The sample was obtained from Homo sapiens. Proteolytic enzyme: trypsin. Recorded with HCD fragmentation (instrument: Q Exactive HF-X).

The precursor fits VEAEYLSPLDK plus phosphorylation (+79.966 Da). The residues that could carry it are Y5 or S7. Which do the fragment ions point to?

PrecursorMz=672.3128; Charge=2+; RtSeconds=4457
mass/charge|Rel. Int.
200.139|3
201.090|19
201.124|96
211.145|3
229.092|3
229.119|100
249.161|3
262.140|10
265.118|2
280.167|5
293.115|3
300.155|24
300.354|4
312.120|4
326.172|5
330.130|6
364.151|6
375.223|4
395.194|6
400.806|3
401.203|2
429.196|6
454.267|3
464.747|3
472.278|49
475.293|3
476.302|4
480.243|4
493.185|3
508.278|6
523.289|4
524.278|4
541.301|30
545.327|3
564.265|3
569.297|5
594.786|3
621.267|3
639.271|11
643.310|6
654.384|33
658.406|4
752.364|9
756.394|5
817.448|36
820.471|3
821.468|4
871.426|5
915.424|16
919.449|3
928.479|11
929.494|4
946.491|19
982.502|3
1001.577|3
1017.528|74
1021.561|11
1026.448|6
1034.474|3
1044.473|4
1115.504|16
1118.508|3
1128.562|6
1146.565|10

Result: site S7, VEAEYLS[Phospho]PLDK. The ions y5 at 639.271 and y6 at 752.364 fit S7 and not Y5.

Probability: 0.99
Interpreted peaks:
| m/z | ion |
|---|---|
| 262.140 | y2 +DK |
| 375.223 | y3 +L |
| 472.278 | y4 +P |
| 639.271 | y5 +S[Phospho] |
| 752.364 | y6 +L |
| 915.424 | y7 +Y |
| 1044.473 | y8 +E |
| 1115.504 | y9 +A |
| 229.119 | b2 +VE |
| 300.155 | b3 +A |
| 429.196 | b4 +E |
| 454.267 | y4-H2O |
| 541.301 | y5-H3PO4 |
| 621.267 | y5-H2O |
| 654.384 | y6-H3PO4 |
| 817.448 | y7-H3PO4 |
| 946.491 | y8-H3PO4 |
| 1026.448 | y8-H2O |
| 1017.528 | y9-H3PO4 |
| 1146.565 | y10-H3PO4 |
| 871.426 | b8-H3PO4 |
| 201.124 | a2 |
| 401.203 | a4 |
| 211.145 | int PL |
| 265.118 | int EY-CO |
| 293.115 | int EY |
| 312.120 | int EAE-H2O |
| 326.172 | int PLD |
| 330.130 | int EAE |
| 364.151 | int AEY |